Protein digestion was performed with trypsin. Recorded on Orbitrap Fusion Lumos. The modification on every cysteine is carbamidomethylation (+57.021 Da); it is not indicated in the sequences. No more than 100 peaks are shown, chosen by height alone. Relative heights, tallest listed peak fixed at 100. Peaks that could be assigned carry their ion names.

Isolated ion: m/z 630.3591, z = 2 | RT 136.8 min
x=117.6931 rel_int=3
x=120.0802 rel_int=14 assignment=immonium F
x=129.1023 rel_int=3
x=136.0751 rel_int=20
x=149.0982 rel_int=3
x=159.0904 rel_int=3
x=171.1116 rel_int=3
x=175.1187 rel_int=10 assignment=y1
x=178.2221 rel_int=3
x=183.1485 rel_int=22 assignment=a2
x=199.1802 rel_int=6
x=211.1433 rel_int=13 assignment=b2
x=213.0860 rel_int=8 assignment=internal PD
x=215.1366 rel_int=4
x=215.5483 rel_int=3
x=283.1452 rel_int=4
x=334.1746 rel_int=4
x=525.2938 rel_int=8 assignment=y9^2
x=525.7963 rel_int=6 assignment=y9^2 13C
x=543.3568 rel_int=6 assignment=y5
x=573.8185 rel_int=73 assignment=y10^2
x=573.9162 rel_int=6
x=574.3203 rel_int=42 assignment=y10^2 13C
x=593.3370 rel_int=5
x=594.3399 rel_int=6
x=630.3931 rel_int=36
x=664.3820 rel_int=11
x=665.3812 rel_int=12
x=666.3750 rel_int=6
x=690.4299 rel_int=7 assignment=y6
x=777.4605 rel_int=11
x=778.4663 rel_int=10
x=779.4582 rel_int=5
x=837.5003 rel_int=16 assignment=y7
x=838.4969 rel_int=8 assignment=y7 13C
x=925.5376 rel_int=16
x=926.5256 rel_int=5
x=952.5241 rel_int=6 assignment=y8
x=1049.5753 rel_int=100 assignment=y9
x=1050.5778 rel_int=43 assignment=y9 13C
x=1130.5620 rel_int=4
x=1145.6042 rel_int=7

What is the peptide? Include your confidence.
LPPDFFGVLVR 0.99
Further peaks fit a co-eluting peptide: LGYFLALTGFR (2+, m/z 629.35): 171.1116 -> b2, 334.1746 -> b3, 593.3370 -> y5, 664.3820 -> y6, 777.4605 -> y7